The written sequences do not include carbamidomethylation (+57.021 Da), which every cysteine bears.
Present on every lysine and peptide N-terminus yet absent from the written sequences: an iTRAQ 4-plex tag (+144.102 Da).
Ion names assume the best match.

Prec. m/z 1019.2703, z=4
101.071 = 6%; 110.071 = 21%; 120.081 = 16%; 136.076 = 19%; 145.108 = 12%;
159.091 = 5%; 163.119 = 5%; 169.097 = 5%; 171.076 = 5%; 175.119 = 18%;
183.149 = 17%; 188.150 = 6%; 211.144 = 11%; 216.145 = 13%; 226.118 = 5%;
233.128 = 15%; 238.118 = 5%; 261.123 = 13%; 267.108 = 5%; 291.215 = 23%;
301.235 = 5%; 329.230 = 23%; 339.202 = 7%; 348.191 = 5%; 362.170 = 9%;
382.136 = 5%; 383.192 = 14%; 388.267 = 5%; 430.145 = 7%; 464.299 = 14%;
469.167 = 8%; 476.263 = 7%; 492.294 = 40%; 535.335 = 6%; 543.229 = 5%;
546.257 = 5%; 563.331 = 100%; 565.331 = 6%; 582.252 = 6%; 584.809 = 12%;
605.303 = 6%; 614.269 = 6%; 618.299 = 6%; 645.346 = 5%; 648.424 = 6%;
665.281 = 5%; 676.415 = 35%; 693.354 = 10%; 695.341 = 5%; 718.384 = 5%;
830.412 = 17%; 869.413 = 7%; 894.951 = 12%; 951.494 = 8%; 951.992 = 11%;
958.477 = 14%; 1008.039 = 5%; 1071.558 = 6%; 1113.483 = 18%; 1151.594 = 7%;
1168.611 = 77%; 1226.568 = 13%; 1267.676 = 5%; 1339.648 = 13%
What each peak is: 101.07 Imm-Q, 110.07 Imm-H, 120.08 Imm-F, 136.08 Imm-Y, 145.11 cleaved tag, 175.12 y1, 183.15 int(IP-CO), 188.15 a1, 211.14 int(IP), 216.15 b1, 226.12 y3++, 233.13 int(PY-CO), 261.12 int(PY), 267.11 int(HE), 301.24 a2, 329.23 b2, 339.20 int(PIQ), 348.19 int(LYA), 362.17 int(PYT), 382.14 int(HED), 383.19 int(PGLD), 464.30 a3, 469.17 int(SHED), 476.26 int(PIQH), 492.29 b3, 535.34 a4, 546.26 int(PGLDY), 563.33 b4, 584.81 y9++, 605.30 int(PIQHE), 648.42 a5, 665.28 int(PYTSTD), 676.42 b5, 693.35 y5, 718.38 int(PIQHEL), 830.41 y6, 894.95 b15++, 951.49 b16++, 951.99 b16++ 13C, 958.48 y7, 1008.04 b17++, 1071.56 y8, 1151.59 y9-NH3, 1168.61 y9, 1267.68 y10
Best match: ALYAIPGLDYVSHEDILPYTSTDQVPIQHELFER [0.90]
Mass error: -0.6 ppm
Intensity explained: 81%
Organism: Mus musculus
Measured neutral mass: 4073.052 Da
Order not fixed by the main ion series: P6-D15, P18-Q24, E30-L31, F32-E33

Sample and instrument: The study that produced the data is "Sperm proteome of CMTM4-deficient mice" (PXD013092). The sample is from Mus musculus. For digestion, trypsin was used. MS used: Q Exactive.